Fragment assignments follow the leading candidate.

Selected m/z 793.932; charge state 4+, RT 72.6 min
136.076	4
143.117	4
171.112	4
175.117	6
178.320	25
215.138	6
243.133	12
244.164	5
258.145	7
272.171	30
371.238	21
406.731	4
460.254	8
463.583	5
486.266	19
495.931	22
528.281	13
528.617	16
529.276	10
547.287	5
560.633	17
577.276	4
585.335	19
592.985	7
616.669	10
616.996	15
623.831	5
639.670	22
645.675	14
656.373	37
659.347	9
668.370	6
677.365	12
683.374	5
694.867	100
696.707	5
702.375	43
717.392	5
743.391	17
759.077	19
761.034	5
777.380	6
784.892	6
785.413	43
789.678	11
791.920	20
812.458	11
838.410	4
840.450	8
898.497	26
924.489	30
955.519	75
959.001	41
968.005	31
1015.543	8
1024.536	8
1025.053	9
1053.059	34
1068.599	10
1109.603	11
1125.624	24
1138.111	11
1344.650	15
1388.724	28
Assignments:
175.117 y1 +R
272.171 y2 +P
371.238 y3 +V
486.266 y4 +D
585.335 y5 +V
656.373 y6 +A
785.413 y7 +E
898.497 y8 +L
955.519 y9 +G
1068.599 y10 +L
1125.624 y11 +G
812.458 b8
406.731 b8++
1109.603 b11 +PAE
623.831 b12++ +H
659.347 b13++ +A
1388.724 b14 +A
694.867 b14++
463.583 b14+++
743.391 b15++ +P
495.931 b15+++
791.920 b16++ +P
528.281 b16+++
840.450 b17++ +P
560.633 b17+++
592.985 b18+++ +P
924.489 b19++ +A
616.669 b19+++
968.005 b20++ +S
645.675 b20+++
683.374 b21+++ +L
1053.059 b22++ +G
702.375 b22+++
1138.111 b24++ +LG
759.077 b24+++
959.001 b20-H2O++
1015.543 b21-H2O++
789.678 precursor-NH3++++
143.117 int(LG-CO)
171.112 int(LG)
215.138 int(LE-CO)
243.133 int(LE)
258.145 int(SLG)
460.254 int(PPPPA)
547.287 int(PPPPAS)
577.276 int(PAEHAA)
528.617 b16+++ M+1
Possible sequences:
1) RSSIATPVPAEHAAPPPPASLGLGLEAVDVPR [favoured, 65%]
2) RSSLATPVPAEHAAPPPPASLGLGLEAVDVPR [outside chance, 35%]
These differ only by I and L, which have the same mass.
Observed mass: 3171.699 Da

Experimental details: Species in the dataset: Yarrowia lipolytica and Rhodotorula toruloides. The sample: strain: IFO0880; material: cells; method: label-free data-dependent acquisition, Orbitrap Fusion Lumos. The proteins underwent trypsin digestion. Ions fragmented via HCD.